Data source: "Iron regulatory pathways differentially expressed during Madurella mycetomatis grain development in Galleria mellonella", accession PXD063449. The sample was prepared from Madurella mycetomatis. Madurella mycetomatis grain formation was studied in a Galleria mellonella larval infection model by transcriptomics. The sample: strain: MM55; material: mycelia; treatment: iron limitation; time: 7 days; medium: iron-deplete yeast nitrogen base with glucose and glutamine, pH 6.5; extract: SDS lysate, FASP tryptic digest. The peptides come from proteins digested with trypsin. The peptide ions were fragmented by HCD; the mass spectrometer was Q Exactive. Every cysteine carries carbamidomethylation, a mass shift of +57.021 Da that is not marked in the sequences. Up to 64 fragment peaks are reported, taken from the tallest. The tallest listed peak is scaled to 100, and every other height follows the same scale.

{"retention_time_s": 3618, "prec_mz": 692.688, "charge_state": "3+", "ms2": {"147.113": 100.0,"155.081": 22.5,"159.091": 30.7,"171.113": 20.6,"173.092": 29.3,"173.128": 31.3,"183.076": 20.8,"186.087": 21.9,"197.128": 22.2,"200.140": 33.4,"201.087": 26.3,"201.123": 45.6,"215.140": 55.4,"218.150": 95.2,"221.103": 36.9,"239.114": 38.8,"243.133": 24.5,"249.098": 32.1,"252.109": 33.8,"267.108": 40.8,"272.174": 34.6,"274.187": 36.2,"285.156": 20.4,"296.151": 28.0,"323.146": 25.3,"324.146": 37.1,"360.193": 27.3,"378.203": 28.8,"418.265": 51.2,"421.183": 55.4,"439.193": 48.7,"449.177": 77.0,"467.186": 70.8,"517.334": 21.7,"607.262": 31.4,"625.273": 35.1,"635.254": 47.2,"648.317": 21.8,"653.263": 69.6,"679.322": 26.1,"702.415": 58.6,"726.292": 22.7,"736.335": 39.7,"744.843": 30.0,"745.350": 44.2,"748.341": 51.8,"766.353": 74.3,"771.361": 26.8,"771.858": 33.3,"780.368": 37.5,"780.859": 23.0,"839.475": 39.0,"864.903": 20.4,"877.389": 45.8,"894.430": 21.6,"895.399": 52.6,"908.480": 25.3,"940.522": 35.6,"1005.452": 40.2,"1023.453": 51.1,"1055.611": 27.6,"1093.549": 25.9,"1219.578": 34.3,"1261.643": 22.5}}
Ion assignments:
m/z 147.11: y(1)+
m/z 218.15: y(2)+
m/z 418.27: y(4)+
m/z 517.33: y(5)+
m/z 702.42: y(7)+
m/z 839.48: y(8)+
m/z 940.52: y(9)+
m/z 201.09: b(2)+
m/z 467.19: b(4)+
m/z 653.26: b(5)+
m/z 766.35: b(6)+
m/z 895.40: b(7)+
m/z 1023.45: b(8)+
m/z 744.84: b(12)++
m/z 780.37: b(13)++
m/z 200.14: y(2)-H2O+
m/z 201.12: y(2)-NH3+
m/z 183.08: b(2)-H2O+
m/z 449.18: b(4)-H2O+
m/z 635.25: b(5)-H2O+
m/z 748.34: b(6)-H2O+
m/z 877.39: b(7)-H2O+
m/z 439.19: b(7)-H2O++
m/z 1005.45: b(8)-H2O+
m/z 1219.58: b(10)-H2O+
m/z 736.34: b(12)-NH3++
m/z 771.36: b(13)-H2O++
m/z 771.86: b(13)-NH3++
m/z 864.90: b(15)-NH3++
m/z 173.09: a(2)+
m/z 625.27: a(5)+
m/z 171.11: internal AV
m/z 186.09: internal NA
m/z 197.13: internal LT-H2O
m/z 215.14: internal LT
m/z 221.10: internal TH-H2O
m/z 239.11: internal TH
m/z 243.13: internal LE
m/z 249.10: internal EH-H2O
m/z 252.11: internal HN
m/z 267.11: internal EH
m/z 285.16: internal NAV
m/z 296.15: internal HW-CO
m/z 323.15: internal HNA
m/z 324.15: internal HW
m/z 159.09: immonium W
m/z 745.35: b(12)++ iso1
Best candidate: EAEHWLEQLTHNAVSIAK
Assignment confidence: 0.99
Monoisotopic mass: 2075.0436 Da; Intensity explained: 80%; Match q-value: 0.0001; From protein: Clustered mitochondria protein homolog (CLU1, A0A175VY37); Protein's organism: Madurella mycetomatis; Neutral mass: 2075.042 Da; Order not shown by the fragments: E1-A2, E3-H4, S15-I16